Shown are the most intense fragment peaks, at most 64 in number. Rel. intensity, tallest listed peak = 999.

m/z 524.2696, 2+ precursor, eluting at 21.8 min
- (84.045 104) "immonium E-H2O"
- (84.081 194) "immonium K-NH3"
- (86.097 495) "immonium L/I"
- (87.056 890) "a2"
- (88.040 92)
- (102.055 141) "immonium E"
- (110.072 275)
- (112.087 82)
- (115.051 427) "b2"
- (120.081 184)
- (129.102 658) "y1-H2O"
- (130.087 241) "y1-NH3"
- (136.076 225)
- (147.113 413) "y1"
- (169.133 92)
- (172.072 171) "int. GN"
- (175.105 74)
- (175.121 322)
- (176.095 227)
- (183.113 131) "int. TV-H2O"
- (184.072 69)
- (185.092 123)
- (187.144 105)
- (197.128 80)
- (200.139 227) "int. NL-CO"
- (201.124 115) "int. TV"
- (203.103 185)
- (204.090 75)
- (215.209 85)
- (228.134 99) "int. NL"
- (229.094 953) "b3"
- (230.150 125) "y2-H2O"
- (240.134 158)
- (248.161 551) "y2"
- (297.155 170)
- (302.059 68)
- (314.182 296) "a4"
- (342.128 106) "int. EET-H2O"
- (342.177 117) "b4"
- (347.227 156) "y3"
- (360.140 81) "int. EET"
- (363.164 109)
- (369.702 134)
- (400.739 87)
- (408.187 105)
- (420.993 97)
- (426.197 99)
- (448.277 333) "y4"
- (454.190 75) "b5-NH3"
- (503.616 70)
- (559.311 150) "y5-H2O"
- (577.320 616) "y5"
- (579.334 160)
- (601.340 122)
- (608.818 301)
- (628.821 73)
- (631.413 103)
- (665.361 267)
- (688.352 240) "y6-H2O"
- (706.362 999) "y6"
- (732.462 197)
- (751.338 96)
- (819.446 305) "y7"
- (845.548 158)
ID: GGNLEETVTK (almost certain)
Chemical formula: C43H74N12O18; Theoretical neutral mass: 1046.5244 Da; Matched intensity: 66%; Cleavages seen: 8 of 9; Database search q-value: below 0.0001; Protein: Ribonuclease E (FRAAL1923, Q0RPG0); Location: 1063-1072; Observed mass: 1046.525 Da; Residues whose order the peaks leave open: none

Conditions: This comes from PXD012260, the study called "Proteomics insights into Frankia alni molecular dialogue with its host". Source organism: Frankia alni ACN14a. Experimental condition: strain: ACN14a. Proteins were cut into peptides with trypsin. Recorded on Q Exactive.